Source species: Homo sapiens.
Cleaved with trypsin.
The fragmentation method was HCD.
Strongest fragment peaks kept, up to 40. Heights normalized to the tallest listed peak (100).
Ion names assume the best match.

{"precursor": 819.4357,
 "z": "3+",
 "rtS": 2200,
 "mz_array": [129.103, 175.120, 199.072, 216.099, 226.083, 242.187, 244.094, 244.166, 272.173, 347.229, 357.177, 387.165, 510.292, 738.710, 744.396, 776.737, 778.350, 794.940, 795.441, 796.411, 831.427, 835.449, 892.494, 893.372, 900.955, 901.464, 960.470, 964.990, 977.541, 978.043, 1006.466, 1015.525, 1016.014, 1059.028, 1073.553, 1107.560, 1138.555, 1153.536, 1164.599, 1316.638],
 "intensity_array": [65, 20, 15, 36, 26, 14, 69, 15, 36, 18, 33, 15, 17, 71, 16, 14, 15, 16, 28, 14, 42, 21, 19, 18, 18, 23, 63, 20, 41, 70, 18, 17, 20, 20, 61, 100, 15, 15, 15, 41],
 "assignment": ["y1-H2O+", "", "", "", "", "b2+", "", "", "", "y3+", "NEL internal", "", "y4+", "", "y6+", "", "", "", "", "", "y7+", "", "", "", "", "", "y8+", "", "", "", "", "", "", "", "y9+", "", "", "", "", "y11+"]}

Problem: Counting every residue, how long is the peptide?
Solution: Length: 20 residues.

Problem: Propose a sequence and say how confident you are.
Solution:
  KLKERIDTRNELESYAYSLK - 0.90

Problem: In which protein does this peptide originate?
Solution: Endoplasmic reticulum chaperone BiP (HSPA5, P11021), residues 554 to 573.